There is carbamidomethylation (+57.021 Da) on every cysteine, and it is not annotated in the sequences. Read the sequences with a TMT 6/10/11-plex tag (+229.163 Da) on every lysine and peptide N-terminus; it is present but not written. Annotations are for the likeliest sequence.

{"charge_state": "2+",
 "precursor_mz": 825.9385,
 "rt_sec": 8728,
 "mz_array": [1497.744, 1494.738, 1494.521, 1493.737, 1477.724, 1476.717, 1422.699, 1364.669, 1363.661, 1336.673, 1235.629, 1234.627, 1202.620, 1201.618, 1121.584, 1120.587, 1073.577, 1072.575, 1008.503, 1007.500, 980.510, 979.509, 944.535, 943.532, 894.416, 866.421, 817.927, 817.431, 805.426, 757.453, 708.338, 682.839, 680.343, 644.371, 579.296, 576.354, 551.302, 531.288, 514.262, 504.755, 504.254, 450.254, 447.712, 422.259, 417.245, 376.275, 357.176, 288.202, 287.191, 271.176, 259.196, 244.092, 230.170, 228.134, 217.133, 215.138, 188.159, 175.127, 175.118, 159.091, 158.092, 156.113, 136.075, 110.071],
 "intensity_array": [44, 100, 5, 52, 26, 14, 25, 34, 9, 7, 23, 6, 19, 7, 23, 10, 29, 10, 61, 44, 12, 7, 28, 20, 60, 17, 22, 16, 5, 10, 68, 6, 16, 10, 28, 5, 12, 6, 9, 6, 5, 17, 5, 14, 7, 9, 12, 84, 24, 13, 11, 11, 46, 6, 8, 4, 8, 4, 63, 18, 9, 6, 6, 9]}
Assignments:
- 175.118: y1 +R
- 288.202: y2 +I
- 417.245: y3 +E
- 531.288: y4 +N
- 644.371: y5 +L
- 757.453: y6 +L
- 943.532: y7 +W
- 1072.575: y8 +E
- 1201.618: y9 +E
- 1364.669: y10 +Y
- 682.839: y10++
- 287.191: b1 +G
- 450.254: b2 +Y
- 579.296: b3 +E
- 708.338: b4 +E
- 894.416: b5 +W
- 1007.500: b6 +L
- 1120.587: b7 +L
- 1234.627: b8 +N
- 1363.661: b9 +E
- 158.092: y1-NH3
- 271.176: y2-NH3
- 514.262: y4-NH3
- 259.196: a1
- 422.259: a2
- 551.302: a3
- 680.343: a4
- 866.421: a5
- 979.509: a6
- 228.134: internal LN
- 244.092: internal NE
- 357.176: internal LNE
- 136.075: immonium Y
- 159.091: immonium W
- 230.170: tag ion
Assignment: GYEEWLLNEIR 0.99
Modifications: only the fixed ones | Theoretical neutral mass: 1649.8616 Da | Intensity explained: 56% | Bond coverage: 10 of 10 | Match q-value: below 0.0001 | Residues whose order the peaks leave open: none

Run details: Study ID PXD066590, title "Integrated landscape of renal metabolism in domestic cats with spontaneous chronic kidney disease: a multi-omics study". Source organism: Felis catus. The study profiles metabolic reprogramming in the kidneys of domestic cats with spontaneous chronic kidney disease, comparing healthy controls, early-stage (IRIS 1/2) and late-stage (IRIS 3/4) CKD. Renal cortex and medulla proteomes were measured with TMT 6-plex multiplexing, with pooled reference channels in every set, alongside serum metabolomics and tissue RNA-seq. Protease for the digest: trypsin. Mass spectrometer used: Orbitrap Fusion Lumos.